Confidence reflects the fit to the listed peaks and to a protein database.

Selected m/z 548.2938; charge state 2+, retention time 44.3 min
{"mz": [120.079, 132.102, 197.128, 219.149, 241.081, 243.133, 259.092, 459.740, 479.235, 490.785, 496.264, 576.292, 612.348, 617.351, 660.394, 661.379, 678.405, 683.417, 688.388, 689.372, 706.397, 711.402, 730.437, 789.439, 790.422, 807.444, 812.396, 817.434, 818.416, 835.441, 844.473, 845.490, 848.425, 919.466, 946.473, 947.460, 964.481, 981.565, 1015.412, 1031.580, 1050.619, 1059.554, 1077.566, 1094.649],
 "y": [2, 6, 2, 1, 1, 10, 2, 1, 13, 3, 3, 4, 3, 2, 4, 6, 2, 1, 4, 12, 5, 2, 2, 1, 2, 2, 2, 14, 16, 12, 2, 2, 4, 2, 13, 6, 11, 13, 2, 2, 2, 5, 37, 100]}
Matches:
  QPRNPLEEL - firm
Modified residues: none
Theoretical neutral mass: 1094.5720 Da
Precursor error: +0.9 ppm
Bond coverage: 4 of 8
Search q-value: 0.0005
Species: Homo sapiens
Fragment ions:
132.102: y1
243.133: y2-H2O
479.235: b4-NH3
496.264: b4
576.292: b5-NH3
678.405: a6
688.388: b6-H2O
689.372: b6-NH3
706.397: b6
807.444: a7
817.434: b7-H2O
818.416: b7-NH3
835.441: b7
946.473: b8-H2O
947.460: b8-NH3
964.481: b8

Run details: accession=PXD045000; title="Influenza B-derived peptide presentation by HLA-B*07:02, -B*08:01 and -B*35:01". Organism(s): Homo sapiens. Conditions of this sample: strain: C1R.B*07:02; material: B-lymphoblastoid cells; genotype: transfected with HLA-B*07:02; treatment: uninfected; extract: HLA class I peptides immunopurified with W6/32 antibody; fraction: pool 2. Which protease was used? None; the peptides were measured undigested. Which instrument? Q Exactive.